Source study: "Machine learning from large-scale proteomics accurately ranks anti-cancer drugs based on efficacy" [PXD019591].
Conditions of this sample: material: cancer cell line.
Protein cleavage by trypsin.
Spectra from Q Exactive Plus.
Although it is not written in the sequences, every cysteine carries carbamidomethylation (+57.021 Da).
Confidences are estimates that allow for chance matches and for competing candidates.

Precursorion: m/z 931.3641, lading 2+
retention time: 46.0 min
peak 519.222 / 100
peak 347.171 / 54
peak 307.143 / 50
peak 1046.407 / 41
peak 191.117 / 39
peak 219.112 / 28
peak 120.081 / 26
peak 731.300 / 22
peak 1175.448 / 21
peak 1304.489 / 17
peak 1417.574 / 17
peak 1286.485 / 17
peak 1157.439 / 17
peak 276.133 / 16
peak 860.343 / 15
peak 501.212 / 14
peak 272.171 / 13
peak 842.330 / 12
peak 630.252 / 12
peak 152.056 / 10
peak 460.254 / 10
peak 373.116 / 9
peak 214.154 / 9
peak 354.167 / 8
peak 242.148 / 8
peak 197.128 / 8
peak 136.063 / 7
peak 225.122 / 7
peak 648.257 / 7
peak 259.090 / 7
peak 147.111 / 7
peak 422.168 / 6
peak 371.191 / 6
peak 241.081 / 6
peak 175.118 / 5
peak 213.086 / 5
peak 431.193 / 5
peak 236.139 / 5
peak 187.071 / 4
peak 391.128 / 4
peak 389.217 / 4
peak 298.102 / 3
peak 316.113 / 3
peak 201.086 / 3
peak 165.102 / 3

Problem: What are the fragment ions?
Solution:
- 147.111: y1 +K
- 307.143: y2 +C
- 422.168: y3 +D
- 519.222: y4 +P
- 219.112: b2 +AF
- 347.171: b3 +Q
- 460.254: b4 +L
- 501.212: y4-H2O
- 630.252: y5-H2O
- 731.300: y6-H3PO4
- 860.343: y7-H3PO4
- 1046.407: y9-H3PO4
- 1175.448: y10-H3PO4
- 1304.489: y11-H3PO4
- 1417.574: y12-H3PO4
- 191.117: a2
- 187.071: int(EG)
- 213.086: int(PD)
- 214.154: int(QL-CO)
- 241.081: int(EE-H2O)
- 242.148: int(QL)
- 259.090: int(EE)
- 276.133: int(FQ)
- 298.102: int(EEG-H2O)
- 316.113: int(EEG)
- 371.191: int(QLE)
- 373.116: int(PDC)
- 389.217: int(FQL)
- 120.081: imm F

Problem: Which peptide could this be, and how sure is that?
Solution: AFQLEEGEET(+79.97)EPDCK
ID confidence: 99%

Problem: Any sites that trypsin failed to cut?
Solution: No missed sites.

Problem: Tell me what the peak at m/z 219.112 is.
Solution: That peak, m/z 219.112, is b2: the first 2 residues (AF), charge 1+.

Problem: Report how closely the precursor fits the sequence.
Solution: By calculation the m/z is 931.3635, which means an error of +0.6 ppm.

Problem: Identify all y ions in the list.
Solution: y1, y2, y3 and y4.